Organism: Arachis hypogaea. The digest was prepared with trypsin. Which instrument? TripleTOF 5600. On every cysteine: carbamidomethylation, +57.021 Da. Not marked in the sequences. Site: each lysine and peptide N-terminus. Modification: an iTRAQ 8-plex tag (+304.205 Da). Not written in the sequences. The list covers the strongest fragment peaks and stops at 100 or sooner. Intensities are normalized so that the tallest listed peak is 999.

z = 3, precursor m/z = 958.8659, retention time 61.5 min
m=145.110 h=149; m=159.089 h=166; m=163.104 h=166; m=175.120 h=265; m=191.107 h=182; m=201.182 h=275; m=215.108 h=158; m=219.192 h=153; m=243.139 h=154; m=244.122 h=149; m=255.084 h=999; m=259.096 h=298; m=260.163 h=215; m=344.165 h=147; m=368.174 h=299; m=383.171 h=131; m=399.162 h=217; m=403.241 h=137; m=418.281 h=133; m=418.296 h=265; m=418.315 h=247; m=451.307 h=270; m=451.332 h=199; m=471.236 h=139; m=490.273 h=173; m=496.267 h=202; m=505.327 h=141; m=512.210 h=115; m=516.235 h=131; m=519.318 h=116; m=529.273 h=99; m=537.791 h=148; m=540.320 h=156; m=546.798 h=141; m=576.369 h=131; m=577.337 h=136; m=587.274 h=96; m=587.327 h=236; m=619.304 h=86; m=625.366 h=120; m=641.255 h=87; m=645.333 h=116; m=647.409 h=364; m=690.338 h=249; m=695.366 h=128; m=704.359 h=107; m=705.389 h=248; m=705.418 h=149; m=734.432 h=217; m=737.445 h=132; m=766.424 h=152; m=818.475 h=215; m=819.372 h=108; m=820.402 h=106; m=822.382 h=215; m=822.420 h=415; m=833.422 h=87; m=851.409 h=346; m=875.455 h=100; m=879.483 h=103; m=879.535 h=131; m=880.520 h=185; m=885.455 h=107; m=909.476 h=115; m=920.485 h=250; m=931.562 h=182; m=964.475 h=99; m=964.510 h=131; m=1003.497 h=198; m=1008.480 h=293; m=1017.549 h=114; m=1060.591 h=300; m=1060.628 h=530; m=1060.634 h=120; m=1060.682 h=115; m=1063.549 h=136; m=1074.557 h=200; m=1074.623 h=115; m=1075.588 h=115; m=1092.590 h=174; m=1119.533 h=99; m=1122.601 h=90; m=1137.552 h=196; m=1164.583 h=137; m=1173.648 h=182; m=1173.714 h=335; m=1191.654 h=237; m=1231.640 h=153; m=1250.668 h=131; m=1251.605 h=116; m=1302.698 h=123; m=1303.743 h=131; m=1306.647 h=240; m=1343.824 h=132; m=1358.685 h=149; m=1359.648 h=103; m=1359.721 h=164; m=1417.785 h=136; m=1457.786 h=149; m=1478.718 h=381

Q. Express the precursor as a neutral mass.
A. Computed: 2873.576 Da. Method: (m/z − 1.00728) × 3.

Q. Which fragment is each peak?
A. 175.120 y1, 505.327 b2, 576.369 b3, 619.304 y5, 647.409 b4, 690.338 y6, 734.432 b5, 819.372 y7, 920.485 b7, 1003.497 y9, 1074.557 b9-H2O, 1092.590 b9, 1173.648 b10-H2O, 1191.654 b10, 1358.685 y13, 1457.786 y14

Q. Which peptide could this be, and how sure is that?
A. TVAASADATVIIVGANLAIEAESLDR [near certain, 99%]